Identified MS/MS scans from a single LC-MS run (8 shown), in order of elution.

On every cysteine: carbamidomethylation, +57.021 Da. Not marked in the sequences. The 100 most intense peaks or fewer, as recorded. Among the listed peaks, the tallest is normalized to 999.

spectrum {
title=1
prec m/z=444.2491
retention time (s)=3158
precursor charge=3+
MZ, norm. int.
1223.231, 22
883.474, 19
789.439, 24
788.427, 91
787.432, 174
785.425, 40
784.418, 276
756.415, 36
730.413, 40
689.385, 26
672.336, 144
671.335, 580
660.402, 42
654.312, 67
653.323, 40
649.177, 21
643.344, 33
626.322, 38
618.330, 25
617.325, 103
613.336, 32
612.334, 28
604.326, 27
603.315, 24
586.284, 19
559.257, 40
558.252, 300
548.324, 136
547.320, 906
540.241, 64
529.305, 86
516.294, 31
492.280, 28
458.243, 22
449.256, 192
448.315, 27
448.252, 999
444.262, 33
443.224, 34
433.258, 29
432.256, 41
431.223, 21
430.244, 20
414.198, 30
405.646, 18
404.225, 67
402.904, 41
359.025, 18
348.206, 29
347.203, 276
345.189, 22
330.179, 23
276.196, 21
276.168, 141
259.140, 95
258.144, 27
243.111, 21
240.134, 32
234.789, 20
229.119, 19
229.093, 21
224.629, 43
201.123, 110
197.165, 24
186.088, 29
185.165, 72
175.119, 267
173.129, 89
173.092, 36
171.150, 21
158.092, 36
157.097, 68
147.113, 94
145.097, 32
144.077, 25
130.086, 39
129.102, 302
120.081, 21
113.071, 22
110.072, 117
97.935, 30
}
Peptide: KENADLIVTATR (secure, 99%)
Chemical formula: C56H99N17O20; Cleavages seen: 8 of 11; Protein: UspA domain-containing protein (NEMVEDRAFT_v1g242153, A7S1A8); Species: Nematostella vectensis; Order taken from the database: K1-E2, N3-D5
Explained peaks: 145.097 int. TA-CO, 158.092 y1-NH3, 173.092 int. TA, 173.129 int. VT-CO, 175.119 y1, 186.088 int. NA, 201.123 int. VT, 224.629 y4²⁺, 229.119 int. DL, 240.134 b2-H2O, 258.144 b2, 259.140 y2-NH3, 276.168 y2, 330.179 y3-NH3, 347.203 y3, 348.206 y3 13C, 414.198 int. NADL, 430.244 y4-H2O, 431.223 y4-NH3, 448.252 y4, 449.256 y4 13C, 529.305 y5-H2O, 540.241 b5-H2O, 547.320 y5, 548.324 y5 13C, 558.252 b5, 559.257 b5 13C, 643.344 a6, 653.323 b6-H2O, 654.312 b6-NH3, 660.402 y6, 671.335 b6, 672.336 b6 13C, 784.418 b7, 785.425 b7 13C

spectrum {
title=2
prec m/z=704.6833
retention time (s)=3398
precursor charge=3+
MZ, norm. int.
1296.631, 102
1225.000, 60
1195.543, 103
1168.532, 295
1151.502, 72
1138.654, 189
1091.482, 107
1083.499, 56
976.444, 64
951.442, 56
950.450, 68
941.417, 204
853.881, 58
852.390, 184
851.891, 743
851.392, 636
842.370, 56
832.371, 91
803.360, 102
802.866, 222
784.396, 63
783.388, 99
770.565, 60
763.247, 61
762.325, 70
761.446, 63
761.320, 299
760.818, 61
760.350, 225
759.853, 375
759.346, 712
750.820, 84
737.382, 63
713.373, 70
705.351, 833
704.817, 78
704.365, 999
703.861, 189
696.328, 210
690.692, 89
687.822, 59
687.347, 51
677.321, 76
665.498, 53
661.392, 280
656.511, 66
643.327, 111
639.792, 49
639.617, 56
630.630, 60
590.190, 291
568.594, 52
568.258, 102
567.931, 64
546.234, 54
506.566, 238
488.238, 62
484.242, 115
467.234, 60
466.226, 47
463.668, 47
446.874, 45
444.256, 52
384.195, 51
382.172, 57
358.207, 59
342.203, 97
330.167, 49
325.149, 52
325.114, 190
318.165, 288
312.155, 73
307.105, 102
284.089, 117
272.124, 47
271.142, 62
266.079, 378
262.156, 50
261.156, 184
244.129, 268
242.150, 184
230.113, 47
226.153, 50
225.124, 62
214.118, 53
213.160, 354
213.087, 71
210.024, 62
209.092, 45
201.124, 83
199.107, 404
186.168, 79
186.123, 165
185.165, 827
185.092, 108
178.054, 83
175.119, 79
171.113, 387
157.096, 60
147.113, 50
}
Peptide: IVPTPSPTDIDSKPCENNK (secure, 99%)
Chemical formula: C89H146N24O33S; Cleavages seen: 9 of 18; Protein: Uncharacterized protein (NEMVEDRAFT_v1g245105, A7SGE5); Species: Nematostella vectensis; Order taken from the database: I1-V2, P3-T4, P7-I10, S12-K13, P14-N17
Explained peaks: 147.113 y1, 185.165 a2, 186.168 a2 13C, 213.160 b2, 244.129 y2-NH3, 261.156 y2, 312.155 int. TDI-H2O, 330.167 int. TDI, 546.234 y9²⁺, 759.346 y13²⁺, 759.853 y13²⁺ 13C, 760.350 y13²⁺ 13C2, 761.320 y6, 762.325 y6 13C, 802.866 y14²⁺, 851.392 y15²⁺, 851.891 y15²⁺ 13C, 852.390 y15²⁺ 13C2, 950.450 y17²⁺, 976.444 y8, 1091.482 y9

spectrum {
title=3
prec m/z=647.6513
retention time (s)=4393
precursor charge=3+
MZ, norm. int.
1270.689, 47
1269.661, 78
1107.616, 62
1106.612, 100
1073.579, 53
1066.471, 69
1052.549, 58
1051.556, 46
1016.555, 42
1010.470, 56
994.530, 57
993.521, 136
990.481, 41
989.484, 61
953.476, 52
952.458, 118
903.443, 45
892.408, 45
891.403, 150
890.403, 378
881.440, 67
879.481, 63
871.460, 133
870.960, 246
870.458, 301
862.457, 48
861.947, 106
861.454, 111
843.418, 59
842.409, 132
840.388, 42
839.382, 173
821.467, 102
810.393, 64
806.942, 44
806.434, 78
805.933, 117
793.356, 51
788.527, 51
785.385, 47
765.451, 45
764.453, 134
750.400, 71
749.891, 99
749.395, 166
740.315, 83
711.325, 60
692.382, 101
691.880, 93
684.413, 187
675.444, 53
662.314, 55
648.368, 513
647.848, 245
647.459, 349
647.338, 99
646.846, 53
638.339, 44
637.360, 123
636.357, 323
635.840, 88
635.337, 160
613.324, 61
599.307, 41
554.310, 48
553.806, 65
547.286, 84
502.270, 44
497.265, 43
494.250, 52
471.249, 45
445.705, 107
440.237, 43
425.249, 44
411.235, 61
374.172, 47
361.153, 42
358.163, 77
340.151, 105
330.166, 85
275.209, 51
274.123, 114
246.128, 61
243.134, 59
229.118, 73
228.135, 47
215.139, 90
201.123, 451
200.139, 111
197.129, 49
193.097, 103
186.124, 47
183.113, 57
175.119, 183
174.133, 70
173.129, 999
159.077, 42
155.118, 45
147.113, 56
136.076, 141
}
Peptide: HQQQSMVLVPMDSEGVR (secure, 99%)
Chemical formula: C80H133N25O27S2; Cleavages seen: 8 of 16; Protein: Acyl-CoA dehydrogenase family member 10 (NEMVEDRAFT_v1g102677, A7S305); Species: Nematostella vectensis; Order taken from the database: H1-M6, S13-V16
Explained peaks: 175.119 y1, 445.705 y8²⁺, 547.286 y5, 662.314 y6, 740.315 b6, 793.356 y7, 839.382 b7, 840.388 b7 13C, 890.403 y8, 891.403 y8 13C, 892.408 y8 13C2, 952.458 b8, 989.484 y9, 990.481 y9 13C, 1051.556 b9
Further peaks fit a co-eluting peptide: TVELDIYLNDKPVQHR [z=3] - 201.123 b2, 330.166 b3, 440.237 y3, 636.357 y5, 764.453 y6, 879.481 y7, 993.521 y8, 1106.612 y9

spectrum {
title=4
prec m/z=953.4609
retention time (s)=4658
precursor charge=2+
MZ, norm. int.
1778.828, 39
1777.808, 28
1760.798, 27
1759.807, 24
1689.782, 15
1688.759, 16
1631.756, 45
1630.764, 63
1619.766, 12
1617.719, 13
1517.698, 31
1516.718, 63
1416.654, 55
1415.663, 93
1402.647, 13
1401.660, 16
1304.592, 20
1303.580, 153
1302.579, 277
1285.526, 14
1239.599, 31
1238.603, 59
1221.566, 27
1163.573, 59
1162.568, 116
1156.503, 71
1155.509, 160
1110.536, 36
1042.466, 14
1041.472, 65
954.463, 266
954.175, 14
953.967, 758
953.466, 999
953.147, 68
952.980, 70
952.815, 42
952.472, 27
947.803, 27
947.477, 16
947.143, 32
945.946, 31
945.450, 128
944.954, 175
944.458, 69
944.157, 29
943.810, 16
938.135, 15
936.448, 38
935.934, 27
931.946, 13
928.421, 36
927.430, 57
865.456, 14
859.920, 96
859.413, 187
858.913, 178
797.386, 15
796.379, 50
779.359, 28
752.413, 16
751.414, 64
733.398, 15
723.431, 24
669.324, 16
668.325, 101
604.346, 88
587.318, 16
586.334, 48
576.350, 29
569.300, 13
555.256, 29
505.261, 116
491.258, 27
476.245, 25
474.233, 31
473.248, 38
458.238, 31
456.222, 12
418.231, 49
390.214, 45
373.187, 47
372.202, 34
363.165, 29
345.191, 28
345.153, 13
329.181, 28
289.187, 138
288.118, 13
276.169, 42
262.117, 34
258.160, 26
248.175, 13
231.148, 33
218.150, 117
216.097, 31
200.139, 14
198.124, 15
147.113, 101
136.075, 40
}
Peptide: KFNTLFNNMQYSEAAK (secure, 99%)
Chemical formula: C85H128N22O26S; Cleavages seen: 15 of 15; Protein: Clathrin heavy chain (NEMVEDRAFT_v1g163153, A7RVC0); Species: Nematostella vectensis; Order taken from the database: none
Explained peaks: 136.075 imm(Y), 147.113 y1, 200.139 y2-H2O, 216.097 int. NT, 218.150 y2, 248.175 a2, 258.160 b2-H2O, 262.117 int. FN, 276.169 b2, 288.118 int. SEA, 289.187 y3, 329.181 int. NTL, 345.153 int. FNT-H2O, 363.165 int. FNT, 372.202 b3-H2O, 373.187 b3-NH3, 390.214 b3, 418.231 y4, 473.248 b4-H2O, 474.233 b4-NH3, 491.258 b4, 505.261 y5, 576.350 a5, 586.334 b5-H2O, 587.318 b5-NH3, 604.346 b5, 668.325 y6, 669.324 y6 13C, 733.398 b6-H2O, 751.414 b6, 752.413 b6 13C, 779.359 y7-NH3, 796.379 y7, 797.386 y7 13C, 865.456 b7, 927.430 y8, 944.458 parent-H2O²⁺, 944.954 parent-NH3²⁺, 945.450 parent-NH3²⁺ 13C, 945.946 parent-NH3²⁺ 13C2, 953.466 parent²⁺, 953.967 parent²⁺ 13C, 954.463 parent²⁺ 13C2, 1041.472 y9, 1042.466 y9 13C, 1110.536 b9, 1155.509 y10, 1156.503 y10 13C, 1221.566 b10-NH3, 1238.603 b10, 1239.599 b10 13C, 1302.579 y11, 1303.580 y11 13C, 1304.592 y11 13C2, 1401.660 b11, 1415.663 y12, 1416.654 y12 13C, 1516.718 y13, 1617.719 b13, 1630.764 y14, 1631.756 y14 13C, 1688.759 b14, 1759.807 b15, 1760.798 b15 13C, 1777.808 y15

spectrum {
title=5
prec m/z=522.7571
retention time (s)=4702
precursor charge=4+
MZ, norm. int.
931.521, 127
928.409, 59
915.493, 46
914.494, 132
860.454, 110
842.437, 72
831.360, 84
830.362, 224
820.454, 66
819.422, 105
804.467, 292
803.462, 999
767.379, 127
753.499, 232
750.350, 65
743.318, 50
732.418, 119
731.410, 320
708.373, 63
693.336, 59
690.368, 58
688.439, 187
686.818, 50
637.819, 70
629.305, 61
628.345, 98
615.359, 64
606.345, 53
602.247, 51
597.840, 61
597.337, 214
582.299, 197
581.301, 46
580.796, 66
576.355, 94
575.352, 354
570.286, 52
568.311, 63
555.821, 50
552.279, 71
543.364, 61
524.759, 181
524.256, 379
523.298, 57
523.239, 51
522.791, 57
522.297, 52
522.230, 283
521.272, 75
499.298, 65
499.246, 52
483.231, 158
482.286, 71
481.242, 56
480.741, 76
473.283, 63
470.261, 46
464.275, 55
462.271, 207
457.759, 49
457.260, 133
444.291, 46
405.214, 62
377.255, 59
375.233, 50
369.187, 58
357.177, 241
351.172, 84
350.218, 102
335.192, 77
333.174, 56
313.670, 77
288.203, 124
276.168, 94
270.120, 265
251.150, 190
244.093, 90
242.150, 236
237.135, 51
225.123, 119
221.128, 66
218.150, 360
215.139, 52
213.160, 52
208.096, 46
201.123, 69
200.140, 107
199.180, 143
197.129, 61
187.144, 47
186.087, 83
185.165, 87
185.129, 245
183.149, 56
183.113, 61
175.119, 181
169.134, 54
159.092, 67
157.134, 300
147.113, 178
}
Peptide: FKEFFDNLSGRDGEIDAK (probable, 90%)
Chemical formula: C93H138N24O31; Cleavages seen: 9 of 17; Protein: Uncharacterized protein (NEMVEDRAFT_v1g243450, A7S7W7); Species: Nematostella vectensis; Order taken from the database: F1-K2, F5-D6, L8-S9, G10-I15
Explained peaks: 147.113 y1, 200.140 y2-H2O, 201.123 y2-NH3, 218.150 y2, 276.168 b2, 333.174 y3, 405.214 b3, 480.741 y9²⁺, 481.242 y9²⁺ 13C, 552.279 b4, 580.796 y11²⁺, 581.301 y11²⁺ 13C, 629.305 y12-NH3²⁺, 637.819 y12²⁺, 686.818 y13-NH3²⁺, 928.409 b7

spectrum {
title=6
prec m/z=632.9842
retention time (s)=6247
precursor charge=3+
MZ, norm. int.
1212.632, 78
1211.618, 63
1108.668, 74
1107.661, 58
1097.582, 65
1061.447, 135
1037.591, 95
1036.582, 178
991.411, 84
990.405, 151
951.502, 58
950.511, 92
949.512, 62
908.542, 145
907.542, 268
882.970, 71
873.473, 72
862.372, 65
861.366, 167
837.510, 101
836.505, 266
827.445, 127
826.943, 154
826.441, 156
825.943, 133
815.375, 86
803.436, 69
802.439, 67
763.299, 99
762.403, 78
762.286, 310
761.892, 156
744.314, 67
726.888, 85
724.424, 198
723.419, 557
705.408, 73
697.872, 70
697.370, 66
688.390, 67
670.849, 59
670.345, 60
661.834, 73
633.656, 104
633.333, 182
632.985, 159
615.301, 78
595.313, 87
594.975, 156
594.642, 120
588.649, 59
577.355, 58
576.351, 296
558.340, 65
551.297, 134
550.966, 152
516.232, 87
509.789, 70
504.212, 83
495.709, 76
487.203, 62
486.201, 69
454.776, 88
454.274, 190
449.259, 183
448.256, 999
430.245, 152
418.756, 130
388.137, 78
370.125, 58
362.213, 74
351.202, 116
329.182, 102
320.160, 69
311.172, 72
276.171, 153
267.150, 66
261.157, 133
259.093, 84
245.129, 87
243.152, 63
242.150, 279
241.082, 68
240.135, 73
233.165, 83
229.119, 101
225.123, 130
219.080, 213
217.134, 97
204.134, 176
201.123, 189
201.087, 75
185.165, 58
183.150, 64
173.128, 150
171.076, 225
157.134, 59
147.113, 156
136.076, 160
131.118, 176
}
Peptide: DMKEEEVEALFKPFGK (secure, 99%)
Chemical formula: C86H133N19O27S; Cleavages seen: 13 of 15; Order taken from the database: E5-V7
Explained peaks: 147.113 y1, 201.087 int. EA, 201.123 int. EV-CO, 204.134 y2, 217.134 int. PF-CO, 219.080 a2, 229.119 int. EV, 241.082 int. EE-H2O, 245.129 int. PF, 259.093 int. EE, 276.171 int. FK, 351.202 y3, 362.213 y6²⁺, 370.125 int. EEE-H2O, 388.137 int. EEE, 418.756 y7²⁺, 430.245 y4-H2O, 448.256 y4, 449.259 y4 13C, 454.274 y8²⁺, 454.776 y8²⁺ 13C, 486.201 b4-H2O, 487.203 int. EEEV, 495.709 b8²⁺, 504.212 b4, 509.789 y9-H2O²⁺, 516.232 int. KEEE, 550.966 y14³⁺, 551.297 y14³⁺ 13C, 576.351 y5, 577.355 y5 13C, 594.642 y15³⁺, 594.975 y15³⁺ 13C, 595.313 y15³⁺ 13C2, 632.985 parent³⁺, 697.370 y12²⁺, 697.872 y12²⁺ 13C, 723.419 y6, 724.424 y6 13C, 761.892 y13²⁺, 825.943 y14²⁺, 826.441 y14²⁺ 13C, 826.943 y14²⁺ 13C2, 827.445 y14²⁺ 13C3, 836.505 y7, 837.510 y7 13C, 861.366 b7, 862.372 b7 13C, 907.542 y8, 908.542 y8 13C, 990.405 b8, 991.411 b8 13C, 1036.582 y9, 1037.591 y9 13C, 1061.447 b9

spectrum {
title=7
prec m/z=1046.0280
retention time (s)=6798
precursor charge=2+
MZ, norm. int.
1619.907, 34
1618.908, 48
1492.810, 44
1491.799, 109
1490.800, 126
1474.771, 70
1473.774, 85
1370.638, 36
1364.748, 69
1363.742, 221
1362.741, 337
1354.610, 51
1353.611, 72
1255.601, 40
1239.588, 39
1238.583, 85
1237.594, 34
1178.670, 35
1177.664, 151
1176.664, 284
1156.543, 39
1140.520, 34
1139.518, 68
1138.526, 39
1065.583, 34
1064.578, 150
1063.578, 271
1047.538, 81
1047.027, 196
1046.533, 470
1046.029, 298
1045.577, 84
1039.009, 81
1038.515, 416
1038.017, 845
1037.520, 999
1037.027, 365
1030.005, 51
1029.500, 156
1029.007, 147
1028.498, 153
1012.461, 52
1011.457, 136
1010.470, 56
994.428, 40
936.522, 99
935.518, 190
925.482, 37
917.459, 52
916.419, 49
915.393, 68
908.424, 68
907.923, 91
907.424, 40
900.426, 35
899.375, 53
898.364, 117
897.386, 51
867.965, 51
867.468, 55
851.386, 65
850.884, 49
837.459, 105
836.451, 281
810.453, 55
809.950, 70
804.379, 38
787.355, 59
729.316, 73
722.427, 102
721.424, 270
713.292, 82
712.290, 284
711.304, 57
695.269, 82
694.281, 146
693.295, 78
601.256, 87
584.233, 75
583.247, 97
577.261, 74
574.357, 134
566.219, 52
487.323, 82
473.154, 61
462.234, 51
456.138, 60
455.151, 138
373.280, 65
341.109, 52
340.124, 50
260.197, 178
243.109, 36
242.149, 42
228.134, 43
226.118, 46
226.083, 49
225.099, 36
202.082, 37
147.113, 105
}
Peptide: QNDDKQWLQVDFSNIIK (secure, 99%)
Chemical formula: C93H143N25O30; Cleavages seen: 15 of 16; Protein: Uncharacterized protein (NEMVEDRAFT_v1g247592, A7SV43); Species: Nematostella vectensis; Order taken from the database: Q1-N2
Explained peaks: 147.113 y1, 202.082 int. SN, 225.099 b2-H2O, 226.083 b2-NH3, 228.134 int. QV, 242.149 int. LQ, 243.109 b2, 260.197 y2, 340.124 b3-H2O, 341.109 b3-NH3, 373.280 y3, 455.151 b4-H2O, 456.138 b4-NH3, 462.234 int. FSNI, 487.323 y4, 574.357 y5, 583.247 b5-H2O, 584.233 b5-NH3, 601.256 b5, 711.304 b6-H2O, 712.290 b6-NH3, 713.292 b6-NH3 13C, 721.424 y6, 722.427 y6 13C, 729.316 b6, 809.950 y13²⁺, 810.453 y13²⁺ 13C, 836.451 y7, 837.459 y7 13C, 850.884 b14-H2O²⁺, 851.386 b14-NH3²⁺, 867.468 y14²⁺, 867.965 y14²⁺ 13C, 897.386 b7-H2O, 898.364 b7-NH3, 899.375 b7-NH3 13C, 907.424 b15-H2O²⁺, 907.923 b15-NH3²⁺, 908.424 b15-NH3²⁺ 13C, 915.393 b7, 935.518 y8, 936.522 y8 13C, 1010.470 b8-H2O, 1011.457 b8-NH3, 1012.461 b8-NH3 13C, 1037.027 parent-H2O²⁺, 1037.520 parent-NH3²⁺, 1038.017 parent-NH3²⁺ 13C, 1038.515 parent-NH3²⁺ 13C2, 1039.009 parent-NH3²⁺ 13C3, 1046.029 parent²⁺, 1046.533 parent²⁺ 13C, 1047.027 parent²⁺ 13C2, 1063.578 y9, 1064.578 y9 13C, 1065.583 y9 13C2, 1138.526 b9-H2O, 1139.518 b9-NH3, 1140.520 b9-NH3 13C, 1156.543 b9, 1176.664 y10, 1177.664 y10 13C, 1178.670 y10 13C2, 1237.594 b10-H2O, 1238.583 b10-NH3, 1239.588 b10-NH3 13C, 1255.601 b10, 1353.611 b11-NH3, 1354.610 b11-NH3 13C, 1362.741 y11, 1363.742 y11 13C, 1364.748 y11 13C2, 1370.638 b11, 1473.774 y12-NH3, 1474.771 y12-NH3 13C, 1490.800 y12, 1491.799 y12 13C, 1492.810 y12 13C2, 1618.908 y13, 1619.907 y13 13C

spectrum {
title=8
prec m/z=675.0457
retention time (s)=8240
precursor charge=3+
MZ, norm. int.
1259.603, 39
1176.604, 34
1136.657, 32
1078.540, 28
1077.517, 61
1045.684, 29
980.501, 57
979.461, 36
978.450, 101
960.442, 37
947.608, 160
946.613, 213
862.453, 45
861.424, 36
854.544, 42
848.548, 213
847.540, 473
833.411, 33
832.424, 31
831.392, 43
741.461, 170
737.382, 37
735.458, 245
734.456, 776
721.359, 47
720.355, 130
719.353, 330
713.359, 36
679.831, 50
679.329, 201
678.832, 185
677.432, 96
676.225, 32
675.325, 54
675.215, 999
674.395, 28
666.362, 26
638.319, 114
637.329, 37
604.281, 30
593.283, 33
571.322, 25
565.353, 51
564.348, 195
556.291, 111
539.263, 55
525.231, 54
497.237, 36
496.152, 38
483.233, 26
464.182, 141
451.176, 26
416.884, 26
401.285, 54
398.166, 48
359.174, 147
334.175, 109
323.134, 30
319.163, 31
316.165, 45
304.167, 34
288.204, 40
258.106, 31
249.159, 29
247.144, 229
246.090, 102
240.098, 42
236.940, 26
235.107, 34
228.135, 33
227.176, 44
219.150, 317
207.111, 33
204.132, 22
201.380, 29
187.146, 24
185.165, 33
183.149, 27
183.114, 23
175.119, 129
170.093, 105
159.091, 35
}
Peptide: VFSSGSGVEQVVLGLYIIR (secure, 99%)
Chemical formula: C93H151N23O27; Cleavages seen: 11 of 18; Protein: U6 snRNA-associated Sm-like protein LSm8 (LSM8, A7RIQ2); Species: Nematostella vectensis; Order taken from the database: V1-F2, S4-Q10
Explained peaks: 175.119 y1, 207.111 int. FS-CO, 219.150 a2, 227.176 int. II, 228.135 int. QV, 235.107 int. FS, 247.144 b2, 288.204 y2, 316.165 b3-H2O, 334.175 b3, 401.285 y3, 564.348 y4, 565.353 y4 13C, 604.281 b7-H2O, 677.432 y5, 734.456 y6, 735.458 y6 13C, 847.540 y7, 848.548 y7 13C, 946.613 y8, 947.608 y8 13C, 960.442 b10-H2O, 978.450 b10, 979.461 b10 13C, 1045.684 y9, 1077.517 b11, 1176.604 b12

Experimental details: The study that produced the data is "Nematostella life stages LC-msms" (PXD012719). Organism(s): Nematostella vectensis. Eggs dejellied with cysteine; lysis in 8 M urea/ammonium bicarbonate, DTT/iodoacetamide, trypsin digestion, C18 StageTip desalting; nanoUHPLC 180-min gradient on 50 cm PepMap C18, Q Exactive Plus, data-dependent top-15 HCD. Digestion enzyme: trypsin. Frag. method: HCD.